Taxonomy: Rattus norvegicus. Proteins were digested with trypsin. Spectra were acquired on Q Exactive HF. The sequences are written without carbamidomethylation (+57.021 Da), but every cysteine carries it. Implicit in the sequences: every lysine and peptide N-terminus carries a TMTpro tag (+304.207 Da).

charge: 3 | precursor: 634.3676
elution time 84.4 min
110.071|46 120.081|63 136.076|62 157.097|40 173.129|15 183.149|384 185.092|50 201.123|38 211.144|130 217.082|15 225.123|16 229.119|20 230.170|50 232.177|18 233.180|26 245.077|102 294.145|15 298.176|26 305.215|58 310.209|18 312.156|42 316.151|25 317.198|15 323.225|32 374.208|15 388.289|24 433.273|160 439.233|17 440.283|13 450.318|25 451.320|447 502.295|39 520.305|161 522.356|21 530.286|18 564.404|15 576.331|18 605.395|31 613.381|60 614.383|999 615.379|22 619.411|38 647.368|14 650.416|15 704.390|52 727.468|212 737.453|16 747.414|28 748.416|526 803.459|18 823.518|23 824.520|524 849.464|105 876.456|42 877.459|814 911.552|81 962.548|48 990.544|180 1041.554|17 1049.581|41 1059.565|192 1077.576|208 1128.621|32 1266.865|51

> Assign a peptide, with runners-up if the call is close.
1) QSLDELSPIYK [near certain, 99%]

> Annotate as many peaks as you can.
136.076 -> Y immonium, 157.097 -> int. SP-CO, 173.129 -> int. SL-CO, 183.149 -> int. PI-CO, 185.092 -> int. SP, 201.123 -> int. SL, 211.144 -> int. PI, 217.082 -> int. DE-CO, 229.119 -> int. LD, 245.077 -> int. DE, 298.176 -> int. LSP, 305.215 -> tag ion, 316.151 -> int. SLD, 374.208 -> int. PIY, 433.273 -> b1, 451.320 -> y1, 502.295 -> b2-H2O, 520.305 -> b2, 605.395 -> a3, 614.383 -> y2, 615.379 -> b3-H2O, 727.468 -> y3, 748.416 -> b4, 824.520 -> y4, 849.464 -> a5, 877.459 -> b5, 911.552 -> y5, 962.548 -> a6, 990.544 -> b6, 1049.581 -> a7, 1059.565 -> b7-H2O, 1077.576 -> b7

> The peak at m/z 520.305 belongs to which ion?
The signal at m/z 520.305 is annotated b2: the first 2 residues (QS), charge 1+.

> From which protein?
DIRAS family GTPase 1 (Diras1, D4A304), residues 92 to 102.

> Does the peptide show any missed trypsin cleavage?
Zero missed sites.